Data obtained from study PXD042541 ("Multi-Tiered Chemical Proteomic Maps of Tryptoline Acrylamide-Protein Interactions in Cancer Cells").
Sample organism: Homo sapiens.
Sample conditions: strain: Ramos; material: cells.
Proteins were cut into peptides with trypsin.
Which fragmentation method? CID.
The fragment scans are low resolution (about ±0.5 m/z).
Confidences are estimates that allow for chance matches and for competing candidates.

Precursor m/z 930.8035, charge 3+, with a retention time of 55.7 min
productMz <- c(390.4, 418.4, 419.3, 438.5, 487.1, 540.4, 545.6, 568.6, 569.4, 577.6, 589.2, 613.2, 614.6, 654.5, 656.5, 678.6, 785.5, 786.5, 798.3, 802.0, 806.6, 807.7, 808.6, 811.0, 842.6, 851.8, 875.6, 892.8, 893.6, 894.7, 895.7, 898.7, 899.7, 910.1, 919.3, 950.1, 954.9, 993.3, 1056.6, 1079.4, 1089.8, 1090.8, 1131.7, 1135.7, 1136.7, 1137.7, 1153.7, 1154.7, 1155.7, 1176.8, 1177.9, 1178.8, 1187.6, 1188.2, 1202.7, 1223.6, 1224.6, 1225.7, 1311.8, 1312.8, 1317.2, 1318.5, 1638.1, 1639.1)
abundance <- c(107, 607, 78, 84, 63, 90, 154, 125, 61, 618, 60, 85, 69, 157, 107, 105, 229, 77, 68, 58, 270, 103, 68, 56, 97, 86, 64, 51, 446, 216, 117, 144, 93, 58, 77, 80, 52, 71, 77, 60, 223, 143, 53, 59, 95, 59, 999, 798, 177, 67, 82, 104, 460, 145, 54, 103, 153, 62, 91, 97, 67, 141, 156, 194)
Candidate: [TMTpro]-IPYQSPVSSSESAPGTIMNGHGGGR
Match confidence: firm
Mods: a TMTpro tag on the N-terminus; Formula: C112[13C]7H189N33[15N]2O40S; Error: +5.7 ppm; Intensity explained: 65%; Bond coverage: 14 of 24; Residues the ladder does not order: P2-Y3, P6-V7, S9-E11, G15-T16, G20-R25
Peak labels: 390.4 is a1 | 418.4 is b1 | 419.3 is b1 M+1 | 540.4 is y6 | 545.6 is b7++ | 577.6 is y12++ | 613.2 is y13++ | 654.5 is y7 | 656.5 is y14++ | 678.6 is b3 | 785.5 is y8 | 786.5 is y8 M+1 | 806.6 is b4 | 807.7 is b4 M+1 | 842.6 is y18-H2O++ | 851.8 is y18++ | 875.6 is b5-H2O | 893.6 is b5 | 894.7 is b5 M+1 | 898.7 is y9 | 899.7 is y9 M+1 | 993.3 is y21++ | 1056.6 is y11 | 1089.8 is b7 | 1090.8 is b7 M+1 | 1135.7 is y12-H2O | 1136.7 is y12-NH3 | 1137.7 is y12-NH3 M+1 | 1153.7 is y12 | 1176.8 is b8 | 1224.6 is y13 | 1225.7 is y13 M+1 | 1311.8 is y14 | 1638.1 is b13 | 1639.1 is b13 M+1